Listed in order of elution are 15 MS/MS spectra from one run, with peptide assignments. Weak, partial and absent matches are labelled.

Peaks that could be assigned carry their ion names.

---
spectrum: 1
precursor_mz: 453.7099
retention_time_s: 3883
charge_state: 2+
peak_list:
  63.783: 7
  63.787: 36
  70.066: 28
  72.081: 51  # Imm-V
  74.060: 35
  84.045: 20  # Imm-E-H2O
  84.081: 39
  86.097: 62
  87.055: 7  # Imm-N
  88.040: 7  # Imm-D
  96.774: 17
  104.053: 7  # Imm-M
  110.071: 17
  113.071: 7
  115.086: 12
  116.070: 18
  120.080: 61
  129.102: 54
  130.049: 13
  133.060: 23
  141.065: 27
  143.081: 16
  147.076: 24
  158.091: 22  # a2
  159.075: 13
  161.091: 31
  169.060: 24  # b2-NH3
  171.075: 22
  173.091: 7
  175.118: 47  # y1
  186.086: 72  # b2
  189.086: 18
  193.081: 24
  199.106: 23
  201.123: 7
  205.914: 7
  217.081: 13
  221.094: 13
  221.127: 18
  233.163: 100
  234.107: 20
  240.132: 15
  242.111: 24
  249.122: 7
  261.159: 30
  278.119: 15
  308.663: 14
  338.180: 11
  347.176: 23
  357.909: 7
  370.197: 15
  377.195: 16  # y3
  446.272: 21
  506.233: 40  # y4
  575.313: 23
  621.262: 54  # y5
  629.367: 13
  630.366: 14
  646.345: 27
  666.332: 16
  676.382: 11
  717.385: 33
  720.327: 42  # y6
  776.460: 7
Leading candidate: ANVDEAMR picked at isotope +1
Est. probability: 99%
Matched intensity: 26%

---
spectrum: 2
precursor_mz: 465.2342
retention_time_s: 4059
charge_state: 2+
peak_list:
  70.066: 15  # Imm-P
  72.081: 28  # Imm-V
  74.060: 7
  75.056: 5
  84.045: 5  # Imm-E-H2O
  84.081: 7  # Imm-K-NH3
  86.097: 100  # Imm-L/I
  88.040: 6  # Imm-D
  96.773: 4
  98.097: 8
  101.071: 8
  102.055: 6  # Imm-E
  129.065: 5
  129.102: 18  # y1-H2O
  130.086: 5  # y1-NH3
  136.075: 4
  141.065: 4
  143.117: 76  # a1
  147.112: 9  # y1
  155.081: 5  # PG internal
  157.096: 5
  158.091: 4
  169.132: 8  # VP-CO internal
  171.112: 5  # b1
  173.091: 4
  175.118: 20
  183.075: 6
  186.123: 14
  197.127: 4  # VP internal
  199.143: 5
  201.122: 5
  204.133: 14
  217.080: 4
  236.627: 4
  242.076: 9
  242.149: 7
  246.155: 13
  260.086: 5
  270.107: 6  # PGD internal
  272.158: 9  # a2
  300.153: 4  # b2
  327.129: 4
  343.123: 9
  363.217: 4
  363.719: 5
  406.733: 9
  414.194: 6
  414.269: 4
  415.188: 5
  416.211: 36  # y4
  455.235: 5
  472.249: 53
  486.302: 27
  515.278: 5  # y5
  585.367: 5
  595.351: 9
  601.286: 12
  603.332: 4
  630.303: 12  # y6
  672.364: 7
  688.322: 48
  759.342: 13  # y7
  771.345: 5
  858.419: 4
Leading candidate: (cam)-IEDVPGDK
Est. probability: 35%

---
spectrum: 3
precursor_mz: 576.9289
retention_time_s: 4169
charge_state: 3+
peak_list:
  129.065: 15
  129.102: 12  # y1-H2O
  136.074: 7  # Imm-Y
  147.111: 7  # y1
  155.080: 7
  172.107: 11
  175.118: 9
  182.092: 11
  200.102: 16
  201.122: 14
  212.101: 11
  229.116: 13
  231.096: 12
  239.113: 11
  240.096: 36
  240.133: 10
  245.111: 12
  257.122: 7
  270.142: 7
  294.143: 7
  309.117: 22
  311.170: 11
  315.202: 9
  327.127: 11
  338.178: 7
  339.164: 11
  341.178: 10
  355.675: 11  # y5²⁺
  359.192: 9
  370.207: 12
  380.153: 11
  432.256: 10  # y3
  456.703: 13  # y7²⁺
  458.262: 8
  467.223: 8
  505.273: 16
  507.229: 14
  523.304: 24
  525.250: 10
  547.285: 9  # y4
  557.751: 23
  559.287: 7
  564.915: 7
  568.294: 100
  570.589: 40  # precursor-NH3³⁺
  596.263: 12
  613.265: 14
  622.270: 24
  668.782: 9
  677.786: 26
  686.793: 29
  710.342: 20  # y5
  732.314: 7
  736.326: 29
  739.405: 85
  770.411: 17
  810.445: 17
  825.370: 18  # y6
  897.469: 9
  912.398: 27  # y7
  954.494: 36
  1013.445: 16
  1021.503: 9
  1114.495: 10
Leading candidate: RELEATDSDYDREK picked at isotope +2
Est. probability: 75%

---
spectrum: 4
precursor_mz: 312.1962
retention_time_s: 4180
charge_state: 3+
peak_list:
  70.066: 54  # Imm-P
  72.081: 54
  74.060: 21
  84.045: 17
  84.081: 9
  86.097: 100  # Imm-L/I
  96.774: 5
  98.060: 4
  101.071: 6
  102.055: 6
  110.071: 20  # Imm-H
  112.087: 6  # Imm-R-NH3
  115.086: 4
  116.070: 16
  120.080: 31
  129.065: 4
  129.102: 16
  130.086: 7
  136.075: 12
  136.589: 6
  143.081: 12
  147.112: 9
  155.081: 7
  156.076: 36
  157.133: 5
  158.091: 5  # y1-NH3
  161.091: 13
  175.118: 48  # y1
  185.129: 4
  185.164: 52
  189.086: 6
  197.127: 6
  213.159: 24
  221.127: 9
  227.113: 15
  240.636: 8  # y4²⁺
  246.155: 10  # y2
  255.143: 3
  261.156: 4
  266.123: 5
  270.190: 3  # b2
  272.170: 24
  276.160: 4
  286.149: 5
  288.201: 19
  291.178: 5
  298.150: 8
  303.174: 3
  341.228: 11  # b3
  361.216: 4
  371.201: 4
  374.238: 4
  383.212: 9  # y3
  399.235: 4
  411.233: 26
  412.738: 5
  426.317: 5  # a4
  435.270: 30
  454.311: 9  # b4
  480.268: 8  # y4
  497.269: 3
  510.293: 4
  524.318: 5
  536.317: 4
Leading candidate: RLALPHAR picked at isotope +1
Est. probability: 99%
Matched intensity: 34%

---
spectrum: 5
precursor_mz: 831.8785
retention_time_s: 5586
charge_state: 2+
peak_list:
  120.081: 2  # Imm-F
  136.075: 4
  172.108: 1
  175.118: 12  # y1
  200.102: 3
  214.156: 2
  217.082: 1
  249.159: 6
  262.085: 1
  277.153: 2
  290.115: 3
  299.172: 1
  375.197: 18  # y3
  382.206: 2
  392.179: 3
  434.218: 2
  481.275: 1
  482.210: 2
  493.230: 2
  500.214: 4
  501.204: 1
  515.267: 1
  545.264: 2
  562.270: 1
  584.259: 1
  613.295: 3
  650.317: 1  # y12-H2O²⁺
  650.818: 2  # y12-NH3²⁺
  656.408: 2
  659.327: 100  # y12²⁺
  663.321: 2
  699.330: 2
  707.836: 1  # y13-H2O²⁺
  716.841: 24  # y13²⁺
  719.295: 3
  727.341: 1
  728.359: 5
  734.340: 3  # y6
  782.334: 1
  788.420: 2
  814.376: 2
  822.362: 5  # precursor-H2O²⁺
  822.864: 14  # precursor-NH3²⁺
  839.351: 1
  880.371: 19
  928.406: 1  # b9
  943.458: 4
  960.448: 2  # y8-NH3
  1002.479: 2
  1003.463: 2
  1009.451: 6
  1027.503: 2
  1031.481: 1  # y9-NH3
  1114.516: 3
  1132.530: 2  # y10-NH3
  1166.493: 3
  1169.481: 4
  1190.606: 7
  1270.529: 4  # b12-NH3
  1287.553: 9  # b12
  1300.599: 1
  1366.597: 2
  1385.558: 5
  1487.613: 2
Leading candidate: NDDPATASRPFDAER picked at isotope +1
Est. probability: 90%
Matched intensity: 60%

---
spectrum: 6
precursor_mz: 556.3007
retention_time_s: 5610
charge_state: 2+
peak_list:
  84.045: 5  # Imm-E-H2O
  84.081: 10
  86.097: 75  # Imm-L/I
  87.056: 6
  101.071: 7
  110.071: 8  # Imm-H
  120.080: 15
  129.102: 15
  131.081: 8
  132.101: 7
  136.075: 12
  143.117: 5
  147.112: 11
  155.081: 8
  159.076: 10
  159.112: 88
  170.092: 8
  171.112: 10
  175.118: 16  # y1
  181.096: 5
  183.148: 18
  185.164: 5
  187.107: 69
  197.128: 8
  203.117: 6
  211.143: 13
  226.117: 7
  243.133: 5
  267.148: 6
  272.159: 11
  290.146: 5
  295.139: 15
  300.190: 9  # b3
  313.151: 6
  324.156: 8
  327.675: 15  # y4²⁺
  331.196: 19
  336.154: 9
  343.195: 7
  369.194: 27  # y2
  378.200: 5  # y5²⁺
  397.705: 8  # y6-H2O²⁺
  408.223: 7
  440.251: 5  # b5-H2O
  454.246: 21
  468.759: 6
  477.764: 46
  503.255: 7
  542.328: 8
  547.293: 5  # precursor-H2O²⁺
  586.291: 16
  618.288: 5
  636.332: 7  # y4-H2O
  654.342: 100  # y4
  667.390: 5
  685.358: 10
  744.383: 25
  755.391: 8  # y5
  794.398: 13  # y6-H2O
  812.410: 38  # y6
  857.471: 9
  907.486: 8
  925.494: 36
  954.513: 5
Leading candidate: SLVGTREH(cam)R
Est. probability: 40%

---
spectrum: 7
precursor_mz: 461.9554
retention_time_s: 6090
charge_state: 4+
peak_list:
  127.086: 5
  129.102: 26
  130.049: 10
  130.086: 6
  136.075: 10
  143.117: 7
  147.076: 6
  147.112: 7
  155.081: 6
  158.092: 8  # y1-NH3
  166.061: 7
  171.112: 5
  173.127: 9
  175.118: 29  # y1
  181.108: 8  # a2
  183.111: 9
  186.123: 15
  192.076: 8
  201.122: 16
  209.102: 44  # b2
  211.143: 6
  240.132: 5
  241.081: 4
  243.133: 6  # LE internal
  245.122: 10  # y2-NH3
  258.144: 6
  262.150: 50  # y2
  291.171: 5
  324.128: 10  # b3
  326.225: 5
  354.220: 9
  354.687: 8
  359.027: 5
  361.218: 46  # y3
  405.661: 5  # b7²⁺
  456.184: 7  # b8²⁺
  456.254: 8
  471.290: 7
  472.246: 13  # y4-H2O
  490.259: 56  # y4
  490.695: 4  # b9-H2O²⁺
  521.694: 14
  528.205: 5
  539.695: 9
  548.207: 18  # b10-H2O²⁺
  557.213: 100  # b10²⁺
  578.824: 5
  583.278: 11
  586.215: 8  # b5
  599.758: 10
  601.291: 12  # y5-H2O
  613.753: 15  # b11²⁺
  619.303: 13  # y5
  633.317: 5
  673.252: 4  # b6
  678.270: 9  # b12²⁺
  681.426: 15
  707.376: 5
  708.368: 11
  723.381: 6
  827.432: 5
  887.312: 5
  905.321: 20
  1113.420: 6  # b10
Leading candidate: AHDFDSHTSDLEEVSR
Est. probability: 99%
Matched intensity: 58%

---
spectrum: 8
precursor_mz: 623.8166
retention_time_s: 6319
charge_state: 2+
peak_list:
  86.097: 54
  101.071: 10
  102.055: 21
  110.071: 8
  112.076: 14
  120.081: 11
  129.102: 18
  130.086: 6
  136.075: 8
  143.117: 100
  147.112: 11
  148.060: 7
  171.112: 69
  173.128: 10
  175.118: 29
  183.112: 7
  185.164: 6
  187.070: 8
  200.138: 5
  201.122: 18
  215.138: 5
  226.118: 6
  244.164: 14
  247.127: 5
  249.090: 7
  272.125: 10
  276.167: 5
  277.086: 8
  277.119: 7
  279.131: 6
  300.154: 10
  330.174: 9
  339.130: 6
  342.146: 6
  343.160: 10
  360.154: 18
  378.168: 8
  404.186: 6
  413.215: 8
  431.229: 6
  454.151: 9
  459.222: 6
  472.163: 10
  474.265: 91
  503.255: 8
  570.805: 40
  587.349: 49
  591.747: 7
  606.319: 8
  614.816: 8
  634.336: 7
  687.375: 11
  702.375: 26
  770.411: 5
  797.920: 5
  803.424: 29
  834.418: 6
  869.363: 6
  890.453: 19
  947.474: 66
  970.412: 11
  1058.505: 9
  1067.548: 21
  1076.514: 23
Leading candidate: unidentified

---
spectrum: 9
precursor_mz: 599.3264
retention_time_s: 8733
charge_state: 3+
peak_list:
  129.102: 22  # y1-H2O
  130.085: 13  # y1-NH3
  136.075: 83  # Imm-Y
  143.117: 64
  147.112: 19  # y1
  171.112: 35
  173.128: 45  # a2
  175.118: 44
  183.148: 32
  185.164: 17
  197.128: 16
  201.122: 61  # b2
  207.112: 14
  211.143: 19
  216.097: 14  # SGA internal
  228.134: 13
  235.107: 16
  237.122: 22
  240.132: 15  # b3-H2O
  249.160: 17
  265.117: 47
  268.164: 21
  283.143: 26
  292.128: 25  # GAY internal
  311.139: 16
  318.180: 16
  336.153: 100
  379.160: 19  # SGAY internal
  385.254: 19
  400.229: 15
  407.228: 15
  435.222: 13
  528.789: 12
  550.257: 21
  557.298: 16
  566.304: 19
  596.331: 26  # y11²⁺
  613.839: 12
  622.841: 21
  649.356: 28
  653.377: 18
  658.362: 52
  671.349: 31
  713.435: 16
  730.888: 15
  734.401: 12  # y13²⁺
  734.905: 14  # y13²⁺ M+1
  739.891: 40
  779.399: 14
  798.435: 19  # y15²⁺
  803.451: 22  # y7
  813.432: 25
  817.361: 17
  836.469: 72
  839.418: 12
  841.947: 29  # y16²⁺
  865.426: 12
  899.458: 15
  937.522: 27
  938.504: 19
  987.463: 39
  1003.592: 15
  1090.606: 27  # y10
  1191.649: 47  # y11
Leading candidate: ISGAYITSSLAK(cam)TEAVK
Est. probability: 30%
Runners-up: ISGAYITSSLAKTE(cam)AVK [5%]

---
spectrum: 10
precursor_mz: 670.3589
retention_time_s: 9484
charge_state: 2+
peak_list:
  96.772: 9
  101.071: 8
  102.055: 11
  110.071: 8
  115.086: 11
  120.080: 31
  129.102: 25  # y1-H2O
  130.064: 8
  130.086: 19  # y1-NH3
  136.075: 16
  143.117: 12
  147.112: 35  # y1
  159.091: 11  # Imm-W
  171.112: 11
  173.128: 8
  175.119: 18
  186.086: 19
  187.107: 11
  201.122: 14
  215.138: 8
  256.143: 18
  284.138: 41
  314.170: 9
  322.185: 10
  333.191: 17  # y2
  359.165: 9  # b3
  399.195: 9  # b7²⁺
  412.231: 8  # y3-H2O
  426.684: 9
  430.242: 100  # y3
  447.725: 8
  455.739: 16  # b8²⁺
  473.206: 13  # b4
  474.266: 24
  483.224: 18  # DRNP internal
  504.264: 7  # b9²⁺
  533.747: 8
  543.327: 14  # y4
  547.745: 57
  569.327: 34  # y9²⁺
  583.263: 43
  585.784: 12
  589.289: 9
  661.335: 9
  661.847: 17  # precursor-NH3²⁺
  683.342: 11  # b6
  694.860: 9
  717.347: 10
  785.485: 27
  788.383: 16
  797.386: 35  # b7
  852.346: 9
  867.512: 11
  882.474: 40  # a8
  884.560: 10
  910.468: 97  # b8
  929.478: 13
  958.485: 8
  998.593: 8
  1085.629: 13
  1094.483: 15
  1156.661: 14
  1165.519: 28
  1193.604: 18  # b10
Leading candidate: SDRNPLNLPWK
Est. probability: 99%
Matched intensity: 46%

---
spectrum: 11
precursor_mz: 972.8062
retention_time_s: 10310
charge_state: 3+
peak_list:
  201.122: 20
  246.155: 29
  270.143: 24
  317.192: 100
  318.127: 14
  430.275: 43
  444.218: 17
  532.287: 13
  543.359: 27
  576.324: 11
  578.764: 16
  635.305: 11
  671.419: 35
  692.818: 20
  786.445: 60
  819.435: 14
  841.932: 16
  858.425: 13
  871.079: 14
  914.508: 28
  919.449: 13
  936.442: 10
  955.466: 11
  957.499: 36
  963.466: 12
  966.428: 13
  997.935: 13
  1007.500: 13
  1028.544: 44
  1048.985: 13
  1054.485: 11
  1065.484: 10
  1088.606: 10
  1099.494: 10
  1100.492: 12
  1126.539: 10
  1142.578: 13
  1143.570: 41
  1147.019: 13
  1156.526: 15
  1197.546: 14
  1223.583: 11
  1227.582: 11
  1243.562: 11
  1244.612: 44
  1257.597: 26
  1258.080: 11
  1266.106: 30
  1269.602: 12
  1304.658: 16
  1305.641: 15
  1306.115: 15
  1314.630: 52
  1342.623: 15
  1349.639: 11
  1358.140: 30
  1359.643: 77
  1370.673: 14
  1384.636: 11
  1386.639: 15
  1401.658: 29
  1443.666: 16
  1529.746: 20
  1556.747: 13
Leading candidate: no peptide assigned

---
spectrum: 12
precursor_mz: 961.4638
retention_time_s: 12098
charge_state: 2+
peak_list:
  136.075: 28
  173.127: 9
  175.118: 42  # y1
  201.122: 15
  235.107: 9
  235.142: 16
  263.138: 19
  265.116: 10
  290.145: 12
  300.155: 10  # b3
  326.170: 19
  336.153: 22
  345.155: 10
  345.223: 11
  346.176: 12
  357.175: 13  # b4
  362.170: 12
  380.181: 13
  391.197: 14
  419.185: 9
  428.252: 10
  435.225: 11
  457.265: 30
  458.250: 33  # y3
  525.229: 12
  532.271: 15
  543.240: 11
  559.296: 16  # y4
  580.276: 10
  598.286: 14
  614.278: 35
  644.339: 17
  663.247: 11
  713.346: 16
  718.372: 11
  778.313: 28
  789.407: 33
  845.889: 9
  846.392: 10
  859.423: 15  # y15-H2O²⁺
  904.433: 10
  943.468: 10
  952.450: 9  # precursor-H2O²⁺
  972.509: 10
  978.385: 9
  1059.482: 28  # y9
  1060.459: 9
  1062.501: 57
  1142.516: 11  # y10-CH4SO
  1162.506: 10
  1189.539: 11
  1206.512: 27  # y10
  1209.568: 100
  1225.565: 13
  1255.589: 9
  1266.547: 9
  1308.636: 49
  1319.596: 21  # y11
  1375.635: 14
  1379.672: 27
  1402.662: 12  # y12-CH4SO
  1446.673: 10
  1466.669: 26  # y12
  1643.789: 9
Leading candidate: GELGVFLM(ox)GNN(deam)DVTPWR
Est. probability: 30%
Runners-up: GELGVFIM(ox)GNN(deam)DVTPWR [30%]; GELGVFLM(ox)GN(deam)NDVTPWR [25%]

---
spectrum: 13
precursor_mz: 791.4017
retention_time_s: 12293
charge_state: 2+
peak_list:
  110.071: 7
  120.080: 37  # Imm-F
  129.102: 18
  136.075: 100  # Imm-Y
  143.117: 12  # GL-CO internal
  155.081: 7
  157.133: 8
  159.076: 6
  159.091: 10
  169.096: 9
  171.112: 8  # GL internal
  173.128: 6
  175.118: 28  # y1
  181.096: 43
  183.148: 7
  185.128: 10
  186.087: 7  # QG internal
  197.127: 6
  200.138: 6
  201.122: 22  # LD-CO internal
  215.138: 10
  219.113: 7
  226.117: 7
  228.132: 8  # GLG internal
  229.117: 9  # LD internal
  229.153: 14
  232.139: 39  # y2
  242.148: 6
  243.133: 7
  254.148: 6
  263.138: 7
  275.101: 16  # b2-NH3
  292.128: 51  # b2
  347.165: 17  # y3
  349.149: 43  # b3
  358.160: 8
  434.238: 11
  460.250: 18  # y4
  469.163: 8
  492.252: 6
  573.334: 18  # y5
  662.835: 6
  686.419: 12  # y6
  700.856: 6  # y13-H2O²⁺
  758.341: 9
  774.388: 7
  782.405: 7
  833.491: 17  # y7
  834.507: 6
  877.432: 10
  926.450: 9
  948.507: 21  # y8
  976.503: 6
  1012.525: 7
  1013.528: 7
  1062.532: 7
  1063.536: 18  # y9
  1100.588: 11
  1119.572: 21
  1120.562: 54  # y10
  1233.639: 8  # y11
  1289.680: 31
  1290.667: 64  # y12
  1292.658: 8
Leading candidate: YQGLGN(deam)DFLLLDGR
Est. probability: 99%
Matched intensity: 62%

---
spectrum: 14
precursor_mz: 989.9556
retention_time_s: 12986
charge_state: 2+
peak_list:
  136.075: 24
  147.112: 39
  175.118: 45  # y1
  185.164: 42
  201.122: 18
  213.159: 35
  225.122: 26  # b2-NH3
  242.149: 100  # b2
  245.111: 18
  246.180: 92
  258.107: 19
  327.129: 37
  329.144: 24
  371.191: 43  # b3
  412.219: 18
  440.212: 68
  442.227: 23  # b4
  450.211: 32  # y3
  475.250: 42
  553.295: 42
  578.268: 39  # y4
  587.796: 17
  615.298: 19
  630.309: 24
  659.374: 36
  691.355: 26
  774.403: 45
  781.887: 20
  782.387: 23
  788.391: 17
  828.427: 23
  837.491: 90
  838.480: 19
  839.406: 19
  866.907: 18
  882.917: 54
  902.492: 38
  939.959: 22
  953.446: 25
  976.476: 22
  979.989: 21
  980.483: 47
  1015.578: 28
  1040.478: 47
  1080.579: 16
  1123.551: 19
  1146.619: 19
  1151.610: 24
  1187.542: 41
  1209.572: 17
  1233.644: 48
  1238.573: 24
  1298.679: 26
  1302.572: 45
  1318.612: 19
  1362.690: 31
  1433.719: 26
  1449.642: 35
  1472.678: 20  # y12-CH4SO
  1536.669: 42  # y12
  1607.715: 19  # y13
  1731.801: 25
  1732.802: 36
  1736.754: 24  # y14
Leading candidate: LQEATFDFSDFVQQM(ox)R picked at isotope +1
Est. probability: 85%
Matched intensity: 20%

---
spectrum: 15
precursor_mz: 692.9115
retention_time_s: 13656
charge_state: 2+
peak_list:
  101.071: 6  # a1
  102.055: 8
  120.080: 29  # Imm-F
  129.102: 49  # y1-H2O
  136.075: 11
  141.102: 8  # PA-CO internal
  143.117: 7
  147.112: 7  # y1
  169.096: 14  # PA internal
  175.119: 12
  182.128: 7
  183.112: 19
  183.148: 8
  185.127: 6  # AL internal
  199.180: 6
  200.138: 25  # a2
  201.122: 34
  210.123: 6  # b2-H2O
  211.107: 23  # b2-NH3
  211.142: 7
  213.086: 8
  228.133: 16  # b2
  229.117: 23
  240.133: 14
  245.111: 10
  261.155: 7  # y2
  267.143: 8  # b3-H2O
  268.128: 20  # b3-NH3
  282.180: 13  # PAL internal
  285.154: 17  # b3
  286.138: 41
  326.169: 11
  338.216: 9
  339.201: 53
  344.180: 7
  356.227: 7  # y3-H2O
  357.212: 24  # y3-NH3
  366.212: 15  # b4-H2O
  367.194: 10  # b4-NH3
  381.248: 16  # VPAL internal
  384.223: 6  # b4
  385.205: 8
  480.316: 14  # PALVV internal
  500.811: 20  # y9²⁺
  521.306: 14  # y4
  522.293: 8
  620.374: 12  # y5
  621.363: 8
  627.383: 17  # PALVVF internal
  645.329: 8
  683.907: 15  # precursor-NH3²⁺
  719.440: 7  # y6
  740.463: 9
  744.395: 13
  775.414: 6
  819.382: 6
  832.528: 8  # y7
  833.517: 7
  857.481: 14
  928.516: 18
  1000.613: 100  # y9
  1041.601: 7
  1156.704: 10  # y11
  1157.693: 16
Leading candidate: QVGVPALVVFLNK picked at isotope +1
Est. probability: 60%
Runners-up: Q(deam)VGVPALVVFLNK [30%]

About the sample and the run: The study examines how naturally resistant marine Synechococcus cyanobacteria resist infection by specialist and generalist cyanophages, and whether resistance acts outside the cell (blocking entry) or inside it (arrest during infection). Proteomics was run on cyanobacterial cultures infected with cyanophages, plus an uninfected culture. Recorded for this sample: organism: Synechococcus; treatment: cyanophage infection. Proteolysis: trypsin. Fragment spectra were generated by HCD and measured on Q Exactive.